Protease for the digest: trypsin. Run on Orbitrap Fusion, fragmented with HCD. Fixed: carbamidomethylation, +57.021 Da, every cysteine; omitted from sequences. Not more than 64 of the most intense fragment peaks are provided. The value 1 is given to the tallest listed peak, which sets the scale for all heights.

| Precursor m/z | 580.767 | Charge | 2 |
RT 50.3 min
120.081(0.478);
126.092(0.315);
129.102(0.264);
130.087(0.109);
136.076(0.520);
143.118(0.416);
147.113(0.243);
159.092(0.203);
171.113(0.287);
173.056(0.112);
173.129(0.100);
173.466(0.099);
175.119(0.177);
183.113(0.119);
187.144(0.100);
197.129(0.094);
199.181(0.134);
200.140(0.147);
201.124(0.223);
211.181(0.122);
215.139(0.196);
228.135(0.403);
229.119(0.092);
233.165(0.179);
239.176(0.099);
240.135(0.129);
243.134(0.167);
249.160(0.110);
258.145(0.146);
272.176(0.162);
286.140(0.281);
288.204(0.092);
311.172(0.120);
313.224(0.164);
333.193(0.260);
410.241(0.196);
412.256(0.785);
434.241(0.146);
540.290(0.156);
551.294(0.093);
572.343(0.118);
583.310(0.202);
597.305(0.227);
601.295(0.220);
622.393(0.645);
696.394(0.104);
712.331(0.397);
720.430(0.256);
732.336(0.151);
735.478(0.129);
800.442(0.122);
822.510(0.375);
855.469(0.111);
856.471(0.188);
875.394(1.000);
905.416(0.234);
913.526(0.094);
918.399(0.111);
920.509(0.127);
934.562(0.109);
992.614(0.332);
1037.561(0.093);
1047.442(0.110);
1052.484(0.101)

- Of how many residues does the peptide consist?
  It contains 9 residues.

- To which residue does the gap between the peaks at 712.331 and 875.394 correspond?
  With a residue mass of 163.063, tyrosine (Y) matches the gap of 163.063.

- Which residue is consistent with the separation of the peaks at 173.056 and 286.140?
  The match is leucine or isoleucine (L/I): gap 113.084, residue mass 113.084.

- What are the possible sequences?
  DGIYDYTWK (almost certain)

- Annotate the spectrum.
  875.394 [y6] | 136.076 [Y immonium] | 712.331 [y5] | 286.140 [b3] | 129.102 [y1-H2O] | 333.193 [y2] | 147.113 [y1] | 597.305 [y4] | 159.092 [W immonium] | 434.241 [y3] | 258.145 [a3] | 173.056 [b2] | 130.087 [y1-NH3]

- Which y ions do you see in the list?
  y1, y2, y3, y4, y5 and y6.